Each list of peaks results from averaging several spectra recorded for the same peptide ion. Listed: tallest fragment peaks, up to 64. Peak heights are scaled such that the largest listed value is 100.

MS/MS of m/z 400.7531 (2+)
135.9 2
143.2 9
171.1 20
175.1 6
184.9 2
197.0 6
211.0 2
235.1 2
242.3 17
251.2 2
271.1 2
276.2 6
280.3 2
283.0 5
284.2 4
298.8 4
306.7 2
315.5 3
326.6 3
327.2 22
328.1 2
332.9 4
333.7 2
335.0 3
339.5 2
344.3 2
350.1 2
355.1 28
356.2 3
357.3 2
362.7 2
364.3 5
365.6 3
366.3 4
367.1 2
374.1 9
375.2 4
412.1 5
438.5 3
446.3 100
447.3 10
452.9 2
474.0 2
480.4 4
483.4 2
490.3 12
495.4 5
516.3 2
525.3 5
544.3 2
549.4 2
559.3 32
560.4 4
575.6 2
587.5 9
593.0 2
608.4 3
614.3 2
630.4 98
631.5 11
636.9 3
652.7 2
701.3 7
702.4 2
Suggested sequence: VAAIGLTR
Estimated confidence: 0.99
Intensity explained: 71% | Source protein: Diphthine--ammonia ligase (mug71, Q9USQ7)
Identified fragments: [(446.3, "y4"), (630.4, "y6"), (559.3, "y5"), (355.1, "b4"), (327.2, "a4"), (171.1, "b2"), (242.3, "b3"), (631.5, "y6+i"), (447.3, "y4+i"), (143.2, "a2"), (276.2, "y2"), (175.1, "y1"), (525.3, "b6"), (560.4, "y5+i"), (356.2, "b4+i"), (608.4, "b7-H2O")]

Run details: The sample was obtained from Schizosaccharomyces pombe. Fragmentation technique: CID. Low-resolution MS/MS; allow 0.5 m/z on fragment masses.